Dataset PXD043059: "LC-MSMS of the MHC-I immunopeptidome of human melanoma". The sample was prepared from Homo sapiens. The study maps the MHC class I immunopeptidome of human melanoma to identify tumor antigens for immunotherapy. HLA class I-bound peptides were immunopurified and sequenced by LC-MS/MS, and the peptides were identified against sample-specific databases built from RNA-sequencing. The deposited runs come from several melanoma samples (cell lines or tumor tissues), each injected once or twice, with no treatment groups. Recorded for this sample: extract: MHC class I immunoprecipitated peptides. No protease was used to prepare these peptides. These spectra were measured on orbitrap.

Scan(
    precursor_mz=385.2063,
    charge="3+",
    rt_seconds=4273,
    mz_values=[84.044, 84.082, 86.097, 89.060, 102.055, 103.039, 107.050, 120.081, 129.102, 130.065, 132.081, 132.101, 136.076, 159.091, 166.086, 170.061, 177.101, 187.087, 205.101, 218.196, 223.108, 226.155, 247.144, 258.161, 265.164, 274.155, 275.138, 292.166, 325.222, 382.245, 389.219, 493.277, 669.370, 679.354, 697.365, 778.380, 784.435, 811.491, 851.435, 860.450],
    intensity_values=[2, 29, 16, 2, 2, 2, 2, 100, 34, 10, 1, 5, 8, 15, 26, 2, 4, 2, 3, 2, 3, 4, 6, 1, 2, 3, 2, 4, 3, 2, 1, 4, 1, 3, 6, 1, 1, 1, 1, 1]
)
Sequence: KYPKVWEGF
Conf.: confident
Lower-ranked matches: none in contention
Theoretical neutral mass: 1152.5968 Da | Share of listed intensity explained: 65% | Cleavages seen: 4 of 8 | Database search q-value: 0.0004 | Neutral mass: 1152.597 Da | Order taken from the database: K1-Y2, K4-E7
Matched peaks: 166.086 = y1 | 223.108 = y2 | 292.166 = b2 | 389.219 = b3 | 274.155 = b2-H2O | 275.138 = b2-NH3 | 226.155 = internal PK | 325.222 = internal PKV | 697.365 = internal PKVWEG | 84.044 = Imm-E-H2O | 84.082 = Imm-K-NH3 | 102.055 = Imm-E | 120.081 = Imm-F | 136.076 = Imm-Y | 159.091 = Imm-W